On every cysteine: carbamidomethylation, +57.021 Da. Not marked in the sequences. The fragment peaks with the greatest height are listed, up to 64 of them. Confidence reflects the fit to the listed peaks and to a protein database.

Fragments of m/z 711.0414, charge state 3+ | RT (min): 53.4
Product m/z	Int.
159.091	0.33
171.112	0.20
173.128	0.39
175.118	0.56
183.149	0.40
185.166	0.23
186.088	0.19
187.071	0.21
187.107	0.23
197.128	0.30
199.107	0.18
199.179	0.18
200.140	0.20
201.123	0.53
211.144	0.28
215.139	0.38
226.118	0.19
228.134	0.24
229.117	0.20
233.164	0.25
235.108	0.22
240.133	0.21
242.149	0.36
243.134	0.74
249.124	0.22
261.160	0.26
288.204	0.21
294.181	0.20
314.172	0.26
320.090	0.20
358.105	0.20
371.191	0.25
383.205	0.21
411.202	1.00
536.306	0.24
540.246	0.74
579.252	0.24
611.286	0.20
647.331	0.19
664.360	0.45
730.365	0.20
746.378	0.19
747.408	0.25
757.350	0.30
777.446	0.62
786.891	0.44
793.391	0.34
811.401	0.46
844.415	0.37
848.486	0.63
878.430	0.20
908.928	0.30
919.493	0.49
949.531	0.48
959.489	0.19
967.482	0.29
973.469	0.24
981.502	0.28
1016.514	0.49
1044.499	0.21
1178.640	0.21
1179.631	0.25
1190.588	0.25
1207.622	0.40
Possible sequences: {"LKM(+15.99)SSTFIGNSTAIQELFK": "almost certain, 99%"}
Mass error: -0.3 ppm
Matched intensity: 24%
Neutral mass: 2130.102 Da
Ions assigned: 848.486 y7, 777.446 y6, 949.531 y8, 811.401 b7, 664.360 y5, 1207.622 y11, 793.391 b7-H2O, 981.502 b9, 371.191 IQE internal, 1190.588 y11-NH3, 536.306 y4, 294.181 y2, 647.331 y5-NH3

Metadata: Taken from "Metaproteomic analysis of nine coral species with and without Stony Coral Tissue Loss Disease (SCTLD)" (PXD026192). Coral skeleton with tissue was lysed in 5% SDS by brushing and tip sonication, then reduced (DTT), alkylated (CAA) and trypsin-digested on micro S-traps; label-free bottom-up LC-MS/MS on an Orbitrap Fusion Lumos. Sample conditions: organism: Meandrina meandrites; material: coral nubbin (tissue with skeleton). The protease here was trypsin. Instrument for these spectra: Orbitrap Fusion Lumos.